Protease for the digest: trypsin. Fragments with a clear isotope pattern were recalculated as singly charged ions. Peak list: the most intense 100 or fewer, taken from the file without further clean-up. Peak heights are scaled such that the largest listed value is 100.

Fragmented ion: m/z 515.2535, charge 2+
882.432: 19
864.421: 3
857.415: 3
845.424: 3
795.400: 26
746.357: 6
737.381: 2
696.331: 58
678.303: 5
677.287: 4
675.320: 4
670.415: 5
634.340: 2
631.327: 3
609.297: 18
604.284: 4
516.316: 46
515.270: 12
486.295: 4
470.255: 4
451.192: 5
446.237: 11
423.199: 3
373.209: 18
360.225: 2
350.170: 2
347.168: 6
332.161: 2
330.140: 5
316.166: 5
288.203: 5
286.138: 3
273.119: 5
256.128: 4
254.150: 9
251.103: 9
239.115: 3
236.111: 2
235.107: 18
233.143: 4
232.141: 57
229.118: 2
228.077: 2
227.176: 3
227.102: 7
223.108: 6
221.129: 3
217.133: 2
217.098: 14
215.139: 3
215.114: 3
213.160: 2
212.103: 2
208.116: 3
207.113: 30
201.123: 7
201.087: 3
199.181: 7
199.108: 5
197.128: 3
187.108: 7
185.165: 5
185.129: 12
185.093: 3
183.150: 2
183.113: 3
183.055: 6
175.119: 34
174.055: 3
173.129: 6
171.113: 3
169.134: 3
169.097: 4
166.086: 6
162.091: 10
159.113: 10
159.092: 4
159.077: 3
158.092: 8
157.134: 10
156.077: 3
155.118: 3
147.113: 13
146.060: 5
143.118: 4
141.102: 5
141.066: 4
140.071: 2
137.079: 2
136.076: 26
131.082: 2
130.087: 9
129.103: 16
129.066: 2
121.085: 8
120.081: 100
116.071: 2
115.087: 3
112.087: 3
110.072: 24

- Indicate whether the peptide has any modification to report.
  No, nothing to report.

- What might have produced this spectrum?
  FSVSYVDGR - 99%

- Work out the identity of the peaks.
  112.087 R-NH3 immonium, 120.081 F immonium, 121.085 F immonium M+1, 136.076 Y immonium, 137.079 Y immonium M+1, 158.092 y1-NH3, 159.113 internal-SV-CO, 169.097 internal-SV-H2O, 175.119 y1, 187.108 internal-SV, 207.113 a2, 208.116 a2 M+1, 215.114 y2-NH3, 217.098 b2-H2O, 223.108 internal-SY-CO, 232.141 y2, 233.143 y2 M+1, 235.107 b2, 236.111 b2 M+1, 251.103 internal-SY, 316.166 b3-H2O, 330.140 y3-NH3, 332.161 internal-VSY-H2O, 347.168 y3, 350.170 internal-VSY, 446.237 y4, 609.297 y5, 696.331 y6, 795.400 y7, 864.421 y8-H2O, 882.432 y8